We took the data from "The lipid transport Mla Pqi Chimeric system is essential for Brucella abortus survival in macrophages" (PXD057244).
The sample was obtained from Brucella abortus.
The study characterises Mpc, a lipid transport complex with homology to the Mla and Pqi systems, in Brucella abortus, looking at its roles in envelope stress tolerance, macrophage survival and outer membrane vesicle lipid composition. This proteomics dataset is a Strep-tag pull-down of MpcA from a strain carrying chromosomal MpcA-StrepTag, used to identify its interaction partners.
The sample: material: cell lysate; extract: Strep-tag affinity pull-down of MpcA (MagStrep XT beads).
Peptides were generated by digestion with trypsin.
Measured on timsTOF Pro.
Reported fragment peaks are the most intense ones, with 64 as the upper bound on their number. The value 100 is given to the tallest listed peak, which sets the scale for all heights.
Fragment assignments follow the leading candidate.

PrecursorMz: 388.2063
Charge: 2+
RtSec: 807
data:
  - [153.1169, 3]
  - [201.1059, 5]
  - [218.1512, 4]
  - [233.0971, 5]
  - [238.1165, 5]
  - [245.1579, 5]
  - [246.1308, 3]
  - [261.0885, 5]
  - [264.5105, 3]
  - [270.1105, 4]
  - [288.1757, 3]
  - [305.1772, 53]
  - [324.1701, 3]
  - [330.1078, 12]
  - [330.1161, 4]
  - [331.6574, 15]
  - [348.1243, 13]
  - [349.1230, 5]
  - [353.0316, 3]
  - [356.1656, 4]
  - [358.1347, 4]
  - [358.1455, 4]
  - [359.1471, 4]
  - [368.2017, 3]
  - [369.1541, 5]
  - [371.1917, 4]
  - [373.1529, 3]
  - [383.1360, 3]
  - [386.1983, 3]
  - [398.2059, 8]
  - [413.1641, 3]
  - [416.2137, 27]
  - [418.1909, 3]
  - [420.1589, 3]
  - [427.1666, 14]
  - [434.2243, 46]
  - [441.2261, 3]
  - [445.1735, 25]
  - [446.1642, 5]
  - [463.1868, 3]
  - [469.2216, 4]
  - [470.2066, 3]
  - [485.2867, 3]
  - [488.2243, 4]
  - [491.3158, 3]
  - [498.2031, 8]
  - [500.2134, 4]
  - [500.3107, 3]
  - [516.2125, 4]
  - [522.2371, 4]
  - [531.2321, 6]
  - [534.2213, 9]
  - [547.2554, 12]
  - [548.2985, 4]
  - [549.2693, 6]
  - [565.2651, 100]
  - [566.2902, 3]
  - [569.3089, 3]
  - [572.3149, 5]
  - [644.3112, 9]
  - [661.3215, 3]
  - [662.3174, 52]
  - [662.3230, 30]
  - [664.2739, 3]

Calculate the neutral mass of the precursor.
Result 774.398 Da; calc: (m/z − 1.00728) × 2.

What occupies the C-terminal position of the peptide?
K, that is, lysine.

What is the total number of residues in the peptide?
Residues: 7.

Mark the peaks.
218.1512 y2 +AK; 305.1772 y3 +S; 434.2243 y4 +E; 565.2651 y5 +M; 662.3174 y6 +P; 331.6574 y6(2+); 416.2137 y4-H2O; 547.2554 y5-H2O; 644.3112 y6-H2O; 324.1701 b3-H2O; 233.0971 internal-ME-CO; 261.0885 internal-ME; 348.1243 internal-MES; 358.1455 internal-PME; 445.1735 internal-PMES; 516.2125 internal-PMESA

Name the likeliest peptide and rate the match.
LPMESAK
Reliability: 0.99

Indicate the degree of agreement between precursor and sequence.
Using the theoretical m/z of 388.2046, one obtains an error of +4.5 ppm.